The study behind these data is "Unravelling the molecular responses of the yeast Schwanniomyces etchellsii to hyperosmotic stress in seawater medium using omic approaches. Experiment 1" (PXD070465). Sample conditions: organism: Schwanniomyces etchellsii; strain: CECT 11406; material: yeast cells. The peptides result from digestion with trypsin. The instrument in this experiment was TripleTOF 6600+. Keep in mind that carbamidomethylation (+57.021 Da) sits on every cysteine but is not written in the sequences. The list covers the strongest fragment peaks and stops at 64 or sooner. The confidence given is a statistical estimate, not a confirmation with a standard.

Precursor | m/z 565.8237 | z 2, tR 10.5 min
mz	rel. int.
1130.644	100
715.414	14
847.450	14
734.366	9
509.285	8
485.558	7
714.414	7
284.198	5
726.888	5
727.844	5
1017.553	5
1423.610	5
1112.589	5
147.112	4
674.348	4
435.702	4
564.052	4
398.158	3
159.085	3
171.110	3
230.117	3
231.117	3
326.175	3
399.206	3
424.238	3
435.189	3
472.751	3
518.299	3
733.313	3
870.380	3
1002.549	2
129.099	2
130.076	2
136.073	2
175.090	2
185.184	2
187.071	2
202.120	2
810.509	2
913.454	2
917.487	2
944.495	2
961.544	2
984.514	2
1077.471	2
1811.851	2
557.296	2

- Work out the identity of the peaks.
  147.112: y1+
518.299: y4+
734.366: y6+
847.450: y7+
424.238: y7++
1017.553: y9+
509.285: y9++
171.110: b2+
284.198: b3+
1130.644: p+

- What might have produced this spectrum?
  1. IGLLTDKNEK [99%]

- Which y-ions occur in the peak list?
  y1, y4, y6, y7 and y9.

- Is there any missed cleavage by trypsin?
  1, after K7.